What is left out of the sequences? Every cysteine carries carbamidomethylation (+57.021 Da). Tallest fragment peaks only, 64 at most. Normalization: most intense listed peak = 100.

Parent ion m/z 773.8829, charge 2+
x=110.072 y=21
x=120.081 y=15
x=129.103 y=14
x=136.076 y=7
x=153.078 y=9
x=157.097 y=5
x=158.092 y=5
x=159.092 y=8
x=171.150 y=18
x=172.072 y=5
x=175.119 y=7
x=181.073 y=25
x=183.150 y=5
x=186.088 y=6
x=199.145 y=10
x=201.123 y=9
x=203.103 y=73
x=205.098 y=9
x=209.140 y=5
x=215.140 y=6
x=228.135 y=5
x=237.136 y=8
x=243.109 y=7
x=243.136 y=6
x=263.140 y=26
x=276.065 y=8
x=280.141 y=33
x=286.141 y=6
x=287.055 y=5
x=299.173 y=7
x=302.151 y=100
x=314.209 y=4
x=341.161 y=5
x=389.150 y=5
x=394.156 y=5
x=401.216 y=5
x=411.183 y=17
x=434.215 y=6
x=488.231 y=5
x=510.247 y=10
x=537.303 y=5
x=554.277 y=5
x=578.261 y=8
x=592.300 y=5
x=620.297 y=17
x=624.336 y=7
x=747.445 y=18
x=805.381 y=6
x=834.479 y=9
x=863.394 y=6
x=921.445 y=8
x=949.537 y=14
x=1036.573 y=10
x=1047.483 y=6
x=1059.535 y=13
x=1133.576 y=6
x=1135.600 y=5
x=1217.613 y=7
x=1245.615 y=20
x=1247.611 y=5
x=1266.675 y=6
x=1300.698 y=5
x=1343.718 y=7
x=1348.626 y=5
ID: VVNGANAPQHAWPW [low, 55%]; other [low, 45%]
Neutral mass: 1545.751 Da
Marked peaks: y2 = 302.15 | Imm-H = 110.07 | b12 = 1245.62 | a2 = 171.15 | int(PQHAW) = 620.30 | b11 = 1059.54 | b2 = 199.15 | y1 = 205.10 | Imm-W = 159.09 | y7 = 921.45 | a12 = 1217.61 | int(NGA) = 243.11 | int(APQH) = 434.22 | y3 = 488.23 | y12 = 1348.63

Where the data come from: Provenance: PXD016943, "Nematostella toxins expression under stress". Source organism: Nematostella vectensis. Conditions of this sample: material: whole polyps (3 females pooled); strain: North Carolina population; treatment: control (20 °C, normal conditions). The sample was digested using trypsin. Instrument and fragmentation method: Q Exactive, HCD.